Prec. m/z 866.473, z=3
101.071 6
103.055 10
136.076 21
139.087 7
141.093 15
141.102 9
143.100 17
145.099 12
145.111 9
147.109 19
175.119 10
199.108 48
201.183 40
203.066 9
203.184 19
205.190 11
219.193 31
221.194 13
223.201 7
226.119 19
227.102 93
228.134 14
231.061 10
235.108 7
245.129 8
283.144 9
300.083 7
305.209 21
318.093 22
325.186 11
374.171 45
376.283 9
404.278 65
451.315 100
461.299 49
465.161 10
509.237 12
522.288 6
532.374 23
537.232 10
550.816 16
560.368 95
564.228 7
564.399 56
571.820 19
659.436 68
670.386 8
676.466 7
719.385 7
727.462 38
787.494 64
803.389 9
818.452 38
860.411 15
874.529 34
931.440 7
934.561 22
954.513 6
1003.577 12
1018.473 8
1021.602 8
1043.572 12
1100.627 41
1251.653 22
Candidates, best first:
* [iTRAQ8plex]-VGVVQFSN[Deamidated]DVFPEFYLK[iTRAQ8plex]	0.95
Mods: an iTRAQ 8-plex tag on the N-terminus, deamidation on N8 and an iTRAQ 8-plex tag on K17 | Monoisotopic mass: 2596.4039 Da | Matched intensity: 71%
Annotation: 451.315 [y1], 564.399 [y2], 727.462 [y3], 874.529 [y4], 1003.577 [y5], 1100.627 [y6], 550.816 [y6 2+], 404.278 [b1], 461.299 [b2], 560.368 [b3], 659.436 [b4], 787.494 [b5], 934.561 [b6], 1021.602 [b7], 1251.653 [b9], 376.283 [a1], 532.374 [a3], 199.108 [PE-CO internal], 203.066 [SN[Deamidated] internal], 227.102 [PE internal], 228.134 [VQ internal], 231.061 [N[Deamidated]D internal], 235.108 [FS internal], 245.129 [FP internal], 300.083 [SN[Deamidated]D-H2O internal], 318.093 [SN[Deamidated]D internal], 374.171 [FPE internal], 465.161 [FSN[Deamidated]D internal], 537.232 [PEFY internal], 101.071 [immonium Q], 136.076 [immonium Y], 305.209 [intact tag]

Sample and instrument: Material from Homo sapiens was analysed. Cleaved with trypsin. Note that the instrument was Q Exactive.